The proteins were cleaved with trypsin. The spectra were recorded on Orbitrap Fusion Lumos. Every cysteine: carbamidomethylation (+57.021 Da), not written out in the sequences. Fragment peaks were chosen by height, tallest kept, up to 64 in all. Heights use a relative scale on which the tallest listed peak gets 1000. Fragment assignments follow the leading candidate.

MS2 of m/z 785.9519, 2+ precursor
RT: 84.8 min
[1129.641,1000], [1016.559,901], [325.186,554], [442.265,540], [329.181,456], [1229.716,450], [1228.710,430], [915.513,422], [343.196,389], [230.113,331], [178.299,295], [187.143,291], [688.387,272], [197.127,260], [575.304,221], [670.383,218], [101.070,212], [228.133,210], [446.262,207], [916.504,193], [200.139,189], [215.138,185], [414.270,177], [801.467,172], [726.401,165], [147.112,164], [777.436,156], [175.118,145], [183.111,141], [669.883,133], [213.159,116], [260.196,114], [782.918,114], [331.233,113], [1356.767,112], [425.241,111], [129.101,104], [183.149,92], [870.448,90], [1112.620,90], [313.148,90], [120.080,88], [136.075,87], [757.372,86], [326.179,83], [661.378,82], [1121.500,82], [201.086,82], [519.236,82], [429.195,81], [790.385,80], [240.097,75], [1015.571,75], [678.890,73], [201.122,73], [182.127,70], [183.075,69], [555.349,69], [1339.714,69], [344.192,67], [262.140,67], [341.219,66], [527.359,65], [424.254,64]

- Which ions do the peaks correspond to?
  101.070  imm. Q
129.101  y1-H2O
147.112  y1
187.143  a2
197.127  b2-H2O
200.139  internal QV-CO
213.159  internal VL
215.138  b2
228.133  internal QV
230.113  internal TQ
260.196  y2
325.186  b3-H2O
329.181  internal TQV
331.233  y3
341.219  internal QVL
343.196  b3
414.270  a4
424.254  b4-H2O
425.241  b4-NH3
429.195  internal IEN(deam)A
442.265  b4
446.262  y4
555.349  b5
575.304  y5
669.883  y12-H2O++
678.890  y12++
688.387  y6
777.436  parent-NH3++
801.467  y7
915.513  y8
1016.559  y9
1112.620  y10-NH3
1129.641  y10
1228.710  y11
1229.716  y11 isotope
1356.767  y12

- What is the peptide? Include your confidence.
  1) ITQVLTNLIEN(deam)AIK, probability 99%